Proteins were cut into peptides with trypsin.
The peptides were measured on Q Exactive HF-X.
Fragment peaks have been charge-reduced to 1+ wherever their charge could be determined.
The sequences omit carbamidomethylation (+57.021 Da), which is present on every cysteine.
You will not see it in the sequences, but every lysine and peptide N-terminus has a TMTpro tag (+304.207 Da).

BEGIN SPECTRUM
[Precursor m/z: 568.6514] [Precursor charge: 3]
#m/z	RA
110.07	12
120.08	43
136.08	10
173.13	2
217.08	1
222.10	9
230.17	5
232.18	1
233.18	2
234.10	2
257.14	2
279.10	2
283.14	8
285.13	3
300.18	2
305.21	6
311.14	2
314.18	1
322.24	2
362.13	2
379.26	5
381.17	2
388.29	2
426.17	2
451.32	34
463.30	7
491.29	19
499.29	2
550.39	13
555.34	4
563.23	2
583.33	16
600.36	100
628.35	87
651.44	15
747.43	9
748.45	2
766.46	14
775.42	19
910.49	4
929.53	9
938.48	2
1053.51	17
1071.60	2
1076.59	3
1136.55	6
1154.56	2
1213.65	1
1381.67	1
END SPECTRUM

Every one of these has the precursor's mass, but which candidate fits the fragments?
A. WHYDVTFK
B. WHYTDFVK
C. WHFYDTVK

C, i.e. WHFYDTVK. Ion types: b and y; matched: 5 for A, 7 for B and 13 for C.

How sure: 99%
Ion assignments: y1 at 451.32; y2 at 550.39; y3 at 651.44; y4 at 766.46; y5 at 929.53; y6 at 1076.59; y7 at 1213.65; b1 at 491.29; b2 at 628.35; b3 at 775.42; b4 at 938.48; b5 at 1053.51; b6 at 1154.56; y4-H2O at 748.45; b6-H2O at 1136.55; a1 at 463.30; a2 at 600.36; a3 at 747.43; a4 at 910.49; internal DT at 217.08; internal HF-CO at 257.14; internal YD at 279.10; internal FY-CO at 283.14; internal HF at 285.13; internal FY at 311.14; internal FYD at 426.17; internal HFYD at 563.23; Imm-H at 110.07; Imm-F at 120.08; Imm-Y at 136.08; whole tag at 305.21